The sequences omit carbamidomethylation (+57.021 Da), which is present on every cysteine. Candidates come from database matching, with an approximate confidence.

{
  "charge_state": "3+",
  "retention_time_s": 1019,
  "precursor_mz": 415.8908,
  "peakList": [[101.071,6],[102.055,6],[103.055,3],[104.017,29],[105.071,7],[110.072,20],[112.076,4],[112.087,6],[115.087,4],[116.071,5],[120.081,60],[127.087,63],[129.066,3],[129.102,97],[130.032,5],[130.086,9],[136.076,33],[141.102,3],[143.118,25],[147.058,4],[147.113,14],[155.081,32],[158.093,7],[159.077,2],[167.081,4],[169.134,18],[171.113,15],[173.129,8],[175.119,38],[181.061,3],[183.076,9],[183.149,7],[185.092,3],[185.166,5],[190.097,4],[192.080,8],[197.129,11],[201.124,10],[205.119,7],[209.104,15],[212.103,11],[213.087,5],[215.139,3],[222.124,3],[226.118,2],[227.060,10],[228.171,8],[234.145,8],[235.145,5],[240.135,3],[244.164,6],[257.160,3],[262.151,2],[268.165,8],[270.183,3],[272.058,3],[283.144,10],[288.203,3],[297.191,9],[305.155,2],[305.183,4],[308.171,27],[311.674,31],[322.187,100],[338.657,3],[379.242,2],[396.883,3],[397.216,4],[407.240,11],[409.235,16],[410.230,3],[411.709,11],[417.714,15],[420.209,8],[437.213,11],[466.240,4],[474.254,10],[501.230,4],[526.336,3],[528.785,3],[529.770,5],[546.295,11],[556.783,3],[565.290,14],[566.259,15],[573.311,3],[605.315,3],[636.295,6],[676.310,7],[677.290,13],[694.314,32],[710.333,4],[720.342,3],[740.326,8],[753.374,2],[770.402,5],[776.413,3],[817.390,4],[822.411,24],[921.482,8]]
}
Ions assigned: y1 = 175.119 | y2 = 322.187 | y3 = 437.213 | y4 = 566.259 | y5 = 694.314 | y6 = 822.411 | y6++ = 411.709 | y7 = 921.482 | y9++ = 546.295 | y10+++ = 396.883 | b2 = 155.081 | b3 = 212.103 | y1-NH3 = 158.093 | y5-H2O = 676.310 | y5-NH3 = 677.290 | y5-H2O++ = 338.657 | b6-NH3++ = 268.165 | a2 = 127.087 | internal-GLV = 270.183 | internal-KQED = 501.230 | Imm-Q = 101.071 | Imm-E = 102.055 | Imm-R-NH3 = 112.087 | Imm-F = 120.081 | y10+++ isotope = 397.216
ID: GPGLVKQEDFR (0.99)
Molecular formula: C55H88N16O17 | Cleavages seen: 10 of 10 | Observed mass: 1244.651 Da | Order not shown by the fragments: none

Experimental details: Sample species: Homo sapiens. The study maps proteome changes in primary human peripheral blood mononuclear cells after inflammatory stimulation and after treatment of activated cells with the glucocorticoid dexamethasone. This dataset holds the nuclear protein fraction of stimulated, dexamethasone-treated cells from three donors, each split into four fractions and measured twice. Conditions of this sample: material: peripheral blood mononuclear cells; treatment: inflammatory stimulation plus dexamethasone; extract: nuclear proteins; method: Q Exactive LC-MS/MS. Proteolysis was carried out with trypsin. For these spectra the fragmentation method was HCD.